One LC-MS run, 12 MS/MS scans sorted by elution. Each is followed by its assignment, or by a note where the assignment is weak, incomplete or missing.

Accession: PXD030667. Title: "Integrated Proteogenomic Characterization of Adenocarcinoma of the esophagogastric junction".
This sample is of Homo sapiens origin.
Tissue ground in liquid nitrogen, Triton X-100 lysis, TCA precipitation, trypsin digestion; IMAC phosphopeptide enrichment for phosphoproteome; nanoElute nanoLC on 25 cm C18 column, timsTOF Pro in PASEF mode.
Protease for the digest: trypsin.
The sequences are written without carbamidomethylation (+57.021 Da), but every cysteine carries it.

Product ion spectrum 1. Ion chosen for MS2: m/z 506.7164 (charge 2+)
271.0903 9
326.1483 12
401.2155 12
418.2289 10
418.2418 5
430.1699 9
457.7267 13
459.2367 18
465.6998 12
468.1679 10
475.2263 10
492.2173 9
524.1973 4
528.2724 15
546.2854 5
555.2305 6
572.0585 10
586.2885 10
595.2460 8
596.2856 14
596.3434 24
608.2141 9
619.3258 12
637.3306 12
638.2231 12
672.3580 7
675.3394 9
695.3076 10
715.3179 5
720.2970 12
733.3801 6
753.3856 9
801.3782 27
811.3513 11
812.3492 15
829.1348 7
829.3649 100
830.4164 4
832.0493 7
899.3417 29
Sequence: LS[Phospho]GEQVDGK
Posterior probability: 98%
Monoisotopic mass: 1011.4274 Da
Error: -9.0 ppm
Matched intensity: 21%
Fragment matches: 418.23 -> y4; 457.73 -> prec-H3PO4²⁺; 528.27 -> y5-H2O; 546.29 -> y5; 675.34 -> y6; 715.32 -> y7-NH3; 801.38 -> y8-H3PO4; 899.34 -> y8

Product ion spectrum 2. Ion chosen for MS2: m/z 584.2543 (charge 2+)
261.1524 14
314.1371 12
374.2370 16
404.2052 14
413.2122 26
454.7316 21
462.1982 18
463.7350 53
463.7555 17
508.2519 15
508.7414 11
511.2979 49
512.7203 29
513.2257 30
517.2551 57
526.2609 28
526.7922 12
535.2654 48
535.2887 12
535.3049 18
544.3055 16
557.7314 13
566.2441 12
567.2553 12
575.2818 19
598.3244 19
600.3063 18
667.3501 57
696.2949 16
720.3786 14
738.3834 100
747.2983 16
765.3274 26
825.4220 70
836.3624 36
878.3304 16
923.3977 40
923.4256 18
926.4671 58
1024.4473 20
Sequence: [Acetyl]-TTSAS[Phospho]SHLNK
Posterior probability: 75%
Close rivals: [Acetyl]-TTSASS[Phospho]HLNK, 25%
Too few site-determining ions to place the modification firmly.
Fragment matches (best match): 261.15 -> y2; 314.14 -> b3-H2O; 374.24 -> y3; 413.21 -> y8-H3PO4²⁺; 462.20 -> y8²⁺; 463.74 -> y9-H3PO4²⁺; 511.30 -> y4; 512.72 -> y9²⁺; 513.23 -> y9²⁺+i; 535.27 -> prec-H3PO4²⁺; 598.32 -> y5; 667.35 -> y6-H3PO4; 696.29 -> b7-H3PO4; 738.38 -> y7-H3PO4; 765.33 -> y6; 825.42 -> y8-H3PO4; 836.36 -> y7; 923.40 -> y8; 923.43 -> b9-H3PO4; 926.47 -> y9-H3PO4; 1024.45 -> y9

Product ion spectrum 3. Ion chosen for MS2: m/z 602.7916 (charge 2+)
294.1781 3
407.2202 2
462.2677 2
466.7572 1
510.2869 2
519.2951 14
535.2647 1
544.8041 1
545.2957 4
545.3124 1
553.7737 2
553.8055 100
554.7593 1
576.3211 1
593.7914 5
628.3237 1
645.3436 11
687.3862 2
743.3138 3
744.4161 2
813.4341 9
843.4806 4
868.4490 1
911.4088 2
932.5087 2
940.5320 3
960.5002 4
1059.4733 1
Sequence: MKSQGLVS[Phospho]FK
Posterior probability: 90%
Monoisotopic mass: 1203.5723 Da
Error: -3.0 ppm
Matched intensity: 77%
Fragment matches: 294.18 -> y2; 407.22 -> b8-H3PO4²⁺; 462.27 -> y4-H3PO4; 553.81 -> prec-H3PO4²⁺; 593.79 -> prec-H2O²⁺; 628.32 -> b6-NH3; 645.34 -> b6; 744.42 -> b7; 813.43 -> b8-H3PO4; 911.41 -> b8; 960.50 -> b9-H3PO4

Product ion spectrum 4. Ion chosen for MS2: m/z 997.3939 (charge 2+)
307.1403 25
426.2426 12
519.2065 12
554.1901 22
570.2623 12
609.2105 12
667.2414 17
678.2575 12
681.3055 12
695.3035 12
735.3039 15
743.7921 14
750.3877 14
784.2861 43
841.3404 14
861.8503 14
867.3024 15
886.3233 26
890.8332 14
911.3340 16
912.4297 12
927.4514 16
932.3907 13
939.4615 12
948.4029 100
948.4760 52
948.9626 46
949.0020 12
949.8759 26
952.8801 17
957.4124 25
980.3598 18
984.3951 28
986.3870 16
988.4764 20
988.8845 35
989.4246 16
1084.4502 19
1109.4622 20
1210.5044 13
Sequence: KGS[Phospho]SNNQDVVTCDMACK
Posterior probability: 45%
Close rivals: KGSS[Phospho]NNQDVVTCDMACK, 45%
Too few site-determining ions to place the modification firmly.
Fragment matches (best match): 307.14 -> y2; 554.19 -> b5; 570.26 -> b6-H3PO4; 784.29 -> y6; 867.30 -> y7-H2O; 911.33 -> b8; 912.43 -> b9-H3PO4; 948.40 -> prec-H3PO4²⁺; 984.40 -> y8; 988.88 -> prec-NH3²⁺; 1109.46 -> b10; 1210.50 -> b11

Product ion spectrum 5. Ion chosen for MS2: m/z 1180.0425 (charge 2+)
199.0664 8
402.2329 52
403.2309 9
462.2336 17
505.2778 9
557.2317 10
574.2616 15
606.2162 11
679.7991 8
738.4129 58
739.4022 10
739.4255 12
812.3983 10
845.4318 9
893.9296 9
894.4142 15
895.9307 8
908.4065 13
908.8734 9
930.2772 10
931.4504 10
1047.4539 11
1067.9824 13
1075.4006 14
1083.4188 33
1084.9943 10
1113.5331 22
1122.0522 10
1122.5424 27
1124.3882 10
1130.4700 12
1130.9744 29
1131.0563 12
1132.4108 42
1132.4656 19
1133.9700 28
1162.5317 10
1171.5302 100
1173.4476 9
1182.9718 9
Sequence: QPGYQPPNPHPGPSS[Phospho]PPAAPASK
Posterior probability: 50%
Close rivals: QPGYQPPNPHPGPS[Phospho]SPPAAPASK, 10%
Too few site-determining ions to place the modification firmly.
Fragment matches (best match): 402.23 -> y4; 505.28 -> internal-PPAAPA; 557.23 -> b5-NH3; 574.26 -> b5; 738.41 -> y8; 908.41 -> b17²⁺; 1131.06 -> prec-H3PO4²⁺; 1171.53 -> prec-NH3²⁺

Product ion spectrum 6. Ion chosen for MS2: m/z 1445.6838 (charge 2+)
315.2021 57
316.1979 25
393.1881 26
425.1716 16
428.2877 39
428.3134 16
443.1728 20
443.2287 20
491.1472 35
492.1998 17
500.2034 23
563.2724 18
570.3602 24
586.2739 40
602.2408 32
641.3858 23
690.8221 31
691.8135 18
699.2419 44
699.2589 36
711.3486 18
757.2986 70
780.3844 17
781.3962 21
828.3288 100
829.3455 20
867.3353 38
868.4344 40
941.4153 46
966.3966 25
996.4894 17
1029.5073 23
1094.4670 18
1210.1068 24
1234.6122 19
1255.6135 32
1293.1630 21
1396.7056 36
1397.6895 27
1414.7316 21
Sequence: HAPS[Phospho]PEPAVQGTGVAGVPEESGDAAAIPAK
Posterior probability: 90%
Monoisotopic mass: 2889.3546 Da
Error: -0.5 ppm
Matched intensity: 37%
Fragment matches: 315.20 -> y3; 428.29 -> y4; 443.17 -> internal-PEES; 570.36 -> y6; 641.39 -> y7; 699.24 -> b6; 867.34 -> b8; 868.43 -> b9-H3PO4; 966.40 -> b9; 996.49 -> b10-H3PO4; 1029.51 -> y11; 1094.47 -> b10; 1255.61 -> y13; 1396.71 -> prec-H3PO4²⁺

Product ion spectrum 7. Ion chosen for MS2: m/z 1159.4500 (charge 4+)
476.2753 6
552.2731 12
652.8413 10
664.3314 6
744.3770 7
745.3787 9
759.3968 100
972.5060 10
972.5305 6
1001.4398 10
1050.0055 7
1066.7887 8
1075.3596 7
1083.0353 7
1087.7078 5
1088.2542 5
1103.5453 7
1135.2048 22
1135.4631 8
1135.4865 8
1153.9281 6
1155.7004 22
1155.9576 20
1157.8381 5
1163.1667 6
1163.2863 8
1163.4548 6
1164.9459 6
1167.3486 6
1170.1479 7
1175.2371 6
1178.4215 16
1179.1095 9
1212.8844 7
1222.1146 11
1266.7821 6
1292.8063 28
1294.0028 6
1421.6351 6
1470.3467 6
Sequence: no confident match

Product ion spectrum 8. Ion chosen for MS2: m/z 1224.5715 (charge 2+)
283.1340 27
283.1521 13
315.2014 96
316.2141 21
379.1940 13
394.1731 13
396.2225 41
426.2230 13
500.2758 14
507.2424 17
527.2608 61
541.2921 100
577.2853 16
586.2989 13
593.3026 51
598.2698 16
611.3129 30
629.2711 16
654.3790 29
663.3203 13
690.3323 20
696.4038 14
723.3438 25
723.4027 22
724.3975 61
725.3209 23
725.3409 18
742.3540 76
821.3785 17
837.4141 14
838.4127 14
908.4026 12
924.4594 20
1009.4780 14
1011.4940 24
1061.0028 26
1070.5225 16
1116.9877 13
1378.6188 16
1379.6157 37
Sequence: LSQPGQLMSQPSTASNS[Phospho]LPEPAK
Posterior probability: 80%
Close rivals: LSQPGQLMSQPSTAS[Phospho]NSLPEPAK, 5%
Too few site-determining ions to place the modification firmly.
Fragment matches (best match): 315.20 -> y3; 396.22 -> internal-PGQL; 527.26 -> internal-PGQLM; 541.29 -> y5; 593.30 -> b6-H2O; 611.31 -> b6; 654.38 -> y6; 696.40 -> a7; 723.40 -> y7-H3PO4; 724.40 -> b7; 821.38 -> y7; 838.41 -> b8-NH3; 924.46 -> b9-H2O; 1011.49 -> y20-H3PO4²⁺; 1070.52 -> b10; 1378.62 -> y13

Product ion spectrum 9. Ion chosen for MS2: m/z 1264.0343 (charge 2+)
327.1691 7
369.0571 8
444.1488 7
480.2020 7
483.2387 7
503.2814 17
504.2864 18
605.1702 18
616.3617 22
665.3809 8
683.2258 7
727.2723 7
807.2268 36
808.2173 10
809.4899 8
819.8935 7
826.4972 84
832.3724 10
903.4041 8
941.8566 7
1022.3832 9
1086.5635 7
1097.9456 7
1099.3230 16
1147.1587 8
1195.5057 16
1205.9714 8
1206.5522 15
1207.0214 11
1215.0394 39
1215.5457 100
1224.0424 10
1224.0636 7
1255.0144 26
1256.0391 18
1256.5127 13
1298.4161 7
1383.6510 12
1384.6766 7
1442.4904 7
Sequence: HGS[Phospho]GADSDYENTQSGDPLLGLEGK
Posterior probability: 85%
Monoisotopic mass: 2526.0548 Da
Error: -0.3 ppm
Matched intensity: 61%
Fragment matches: 503.28 -> y5; 605.17 -> b6; 616.36 -> y6; 807.23 -> b8; 809.49 -> y8-NH3; 826.50 -> y8; 1097.95 -> b21²⁺; 1099.32 -> b10; 1195.51 -> y23²⁺; 1215.04 -> prec-H3PO4²⁺; 1215.55 -> prec-H3PO4²⁺+i; 1255.01 -> prec-H2O²⁺; 1442.49 -> b13

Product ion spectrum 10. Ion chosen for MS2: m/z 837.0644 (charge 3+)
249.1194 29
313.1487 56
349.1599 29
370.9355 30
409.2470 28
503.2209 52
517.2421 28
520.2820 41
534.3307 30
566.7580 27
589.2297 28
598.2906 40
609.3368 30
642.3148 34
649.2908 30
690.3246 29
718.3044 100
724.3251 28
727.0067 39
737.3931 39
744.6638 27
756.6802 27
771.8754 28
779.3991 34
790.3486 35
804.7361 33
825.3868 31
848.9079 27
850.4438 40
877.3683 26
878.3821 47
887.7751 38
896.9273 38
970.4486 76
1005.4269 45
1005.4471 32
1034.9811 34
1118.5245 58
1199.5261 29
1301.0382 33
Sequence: LEAQEM[Oxidation]PSQLFTLGASEHS[Phospho]PLK
Posterior probability: 85%
Monoisotopic mass: 2508.1608 Da
Error: +4.2 ppm
Matched intensity: 29%
Fragment matches: 313.15 -> internal-PSQ; 503.22 -> y9²⁺; 718.30 -> b6; 779.40 -> y7-H3PO4; 790.35 -> y6; 850.44 -> y8-H3PO4; 877.37 -> y7; 1005.45 -> y9; 1118.52 -> y10

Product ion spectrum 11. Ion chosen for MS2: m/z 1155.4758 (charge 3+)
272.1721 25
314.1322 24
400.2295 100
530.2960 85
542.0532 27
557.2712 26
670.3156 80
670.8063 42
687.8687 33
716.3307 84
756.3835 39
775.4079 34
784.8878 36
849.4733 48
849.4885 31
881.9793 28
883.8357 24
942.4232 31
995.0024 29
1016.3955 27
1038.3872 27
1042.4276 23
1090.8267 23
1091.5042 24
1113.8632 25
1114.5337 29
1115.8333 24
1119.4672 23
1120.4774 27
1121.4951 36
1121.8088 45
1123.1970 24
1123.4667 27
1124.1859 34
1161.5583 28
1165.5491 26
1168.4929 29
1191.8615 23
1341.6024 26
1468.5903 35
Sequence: TFAPLPEFEQEEDDGEVTEDS[Phospho]DEDFIQPR
Posterior probability: 35%
Close rivals: TFAPLPEFEQEEDDGEVT[Phospho]EDSDEDFIQPR, 25%
Too few site-determining ions to place the modification firmly.
Fragment matches (best match): 272.17 -> y2; 400.23 -> y3; 530.30 -> b5; 756.38 -> b7; 775.41 -> y6

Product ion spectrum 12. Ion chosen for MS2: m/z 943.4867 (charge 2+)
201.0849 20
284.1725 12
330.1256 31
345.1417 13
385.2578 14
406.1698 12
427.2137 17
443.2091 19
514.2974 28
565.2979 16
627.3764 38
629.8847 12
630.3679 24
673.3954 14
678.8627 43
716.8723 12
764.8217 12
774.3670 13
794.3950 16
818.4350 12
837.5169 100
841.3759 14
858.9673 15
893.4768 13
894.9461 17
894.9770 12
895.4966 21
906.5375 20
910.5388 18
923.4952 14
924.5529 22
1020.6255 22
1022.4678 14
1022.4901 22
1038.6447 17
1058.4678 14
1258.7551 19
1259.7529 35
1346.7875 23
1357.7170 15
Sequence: AEELSPAALS[Phospho]PLLEPIR
Posterior probability: 99%
Monoisotopic mass: 1884.9598 Da
Error: -0.5 ppm
Matched intensity: 47%
Fragment matches: 201.08 -> b2; 330.13 -> b3; 385.26 -> y3; 427.21 -> internal-ELSP; 443.21 -> b4; 514.30 -> y4; 627.38 -> y5; 629.88 -> y12-H3PO4²⁺; 673.40 -> y13-H3PO4²⁺; 678.86 -> y12²⁺; 837.52 -> y7; 858.97 -> y16-H3PO4²⁺; 906.54 -> y8-H3PO4; 1258.76 -> y12-H3PO4